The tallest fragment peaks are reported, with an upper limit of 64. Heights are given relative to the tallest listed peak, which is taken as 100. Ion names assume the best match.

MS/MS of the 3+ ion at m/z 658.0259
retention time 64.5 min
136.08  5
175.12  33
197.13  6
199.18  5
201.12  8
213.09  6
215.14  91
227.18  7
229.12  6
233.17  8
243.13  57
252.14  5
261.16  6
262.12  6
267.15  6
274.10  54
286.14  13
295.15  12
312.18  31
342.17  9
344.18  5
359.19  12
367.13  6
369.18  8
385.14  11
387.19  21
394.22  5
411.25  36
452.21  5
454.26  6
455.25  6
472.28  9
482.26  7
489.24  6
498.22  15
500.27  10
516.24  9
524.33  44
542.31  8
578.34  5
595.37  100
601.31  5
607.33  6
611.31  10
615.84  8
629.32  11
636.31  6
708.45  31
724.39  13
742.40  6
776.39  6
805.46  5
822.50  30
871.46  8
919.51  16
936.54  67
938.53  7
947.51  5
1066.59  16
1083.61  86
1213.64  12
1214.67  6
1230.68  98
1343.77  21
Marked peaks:
175.12	y1
312.18	y2
411.25	y3
524.33	y4
595.37	y5
708.45	y6
822.50	y7
936.54	y8
1083.61	y9
542.31	y9²⁺
1230.68	y10
615.84	y10²⁺
1343.77	y11
243.13	b2
344.18	b3
516.24	b5
629.32	b6
742.40	b7
295.15	y2-NH3
394.22	y3-NH3
578.34	y5-NH3
805.46	y7-NH3
919.51	y8-NH3
1066.59	y9-NH3
1213.64	y10-NH3
607.33	y10-NH3²⁺
498.22	b5-H2O
611.31	b6-H2O
724.39	b7-H2O
871.46	b8-H2O
215.14	a2
199.18	internal LL-CO
201.12	internal DL-CO
227.18	internal LL
229.12	internal DL
233.17	internal LF-CO
261.16	internal LF
262.12	internal FN
274.10	internal TGD
286.14	internal GDL
387.19	internal TGDL
Candidate: LETGDLLFFNNLALVHR
Posterior probability: 0.99
Mods: none
Molecular formula: C91H142N24O25
Calculated monoisotopic mass: 1971.0578 Da
Intensity explained: 87%
Bond coverage: 14 of 16
Precursor neutral mass: 1971.056 Da

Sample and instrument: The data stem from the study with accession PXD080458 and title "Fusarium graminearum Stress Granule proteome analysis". The specimen is from Fusarium graminearum. Recorded for this sample: extract: stress granule-enriched fraction. For digestion, trypsin was used. MS instrument: Q Exactive.